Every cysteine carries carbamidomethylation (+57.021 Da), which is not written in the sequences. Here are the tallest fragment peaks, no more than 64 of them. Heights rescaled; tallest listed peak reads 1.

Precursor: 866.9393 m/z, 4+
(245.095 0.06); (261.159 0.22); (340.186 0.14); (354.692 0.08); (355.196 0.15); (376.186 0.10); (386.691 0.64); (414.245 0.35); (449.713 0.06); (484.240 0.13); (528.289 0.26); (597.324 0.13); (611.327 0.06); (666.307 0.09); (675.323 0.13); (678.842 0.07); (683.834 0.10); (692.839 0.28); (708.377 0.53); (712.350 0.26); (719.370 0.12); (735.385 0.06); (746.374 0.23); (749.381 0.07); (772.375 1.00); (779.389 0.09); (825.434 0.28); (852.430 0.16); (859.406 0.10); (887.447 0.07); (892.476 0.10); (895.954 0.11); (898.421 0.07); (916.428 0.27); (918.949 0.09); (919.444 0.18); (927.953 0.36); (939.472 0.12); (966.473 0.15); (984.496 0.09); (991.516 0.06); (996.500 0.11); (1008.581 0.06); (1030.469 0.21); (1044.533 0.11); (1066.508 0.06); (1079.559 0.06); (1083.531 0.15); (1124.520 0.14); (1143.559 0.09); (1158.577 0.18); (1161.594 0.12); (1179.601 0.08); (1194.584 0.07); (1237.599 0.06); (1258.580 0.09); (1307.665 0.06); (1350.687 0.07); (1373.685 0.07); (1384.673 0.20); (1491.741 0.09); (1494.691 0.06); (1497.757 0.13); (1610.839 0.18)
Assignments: 772.375 [y7+], 386.691 [y7++], 708.377 [y7-CH4SO+], 927.953 [y17++], 414.245 [y4+], 692.839 [b14++], 916.428 [y9+], 712.350 [int. PEKELD], 528.289 [y5+], 261.159 [b2+], 1030.469 [y10+], 1384.673 [b14+], 919.444 [y17-NH3++], 1610.839 [b16+], 1158.577 [b12+], 852.430 [y9-CH4SO+], 355.196 [int. PEK], 966.473 [y10-CH4SO+], 340.186 [int. PEI], 484.240 [int. PEKE], 1497.757 [b15+], 675.323 [y6+], 597.324 [int. PEKEL], 1161.594 [b22++], 719.370 [b7+], 1044.533 [b10+], 895.954 [y17-CH4SO++], 683.834 [b14-H2O++], 376.186 [b3+], 859.406 [y8+], 918.949 [y17-H2O++], 1143.559 [y11+], 1258.580 [y12+], 984.496 [y18++], 354.692 [y7-CH4SO++], 749.381 [b15++], 1194.584 [y12-CH4SO+], 898.421 [y9-H2O+], 1373.685 [y26++], 245.095 [int. PM[Oxidation]], 1307.665 [y13-CH4SO+], 611.327 [y6-CH4SO+], 449.713 [y9-H2O++], 1079.559 [y11-CH4SO+]
Possible sequences:
#1 IFDGTGKPIDGGPEIIPEKELDINGSPM[Oxidation]NPAAR (99%)
Calculated mass: 3463.7293 Da; Precursor error: -0.4 ppm; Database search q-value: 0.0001; Protein: A-type ATP synthase subunit B (atpB, O27035); Location: 94-126; Protein's organism: Methanothermobacter thermautotrophicus; Precursor neutral mass: 3463.728 Da

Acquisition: A cellulose-degrading, methane-producing microbial consortium (SEM1b) enriched from a biogas reactor was grown on spruce cellulose and sampled over its life cycle at eight time points in triplicate flasks. Metaproteomics, with metatranscriptomics and metabolomics, was used to estimate absolute protein and RNA levels and protein-to-RNA ratios per population over time. The protein sample was treated with trypsin for digestion. For these measurements the instrument was Q Exactive and fragmentation was done by HCD.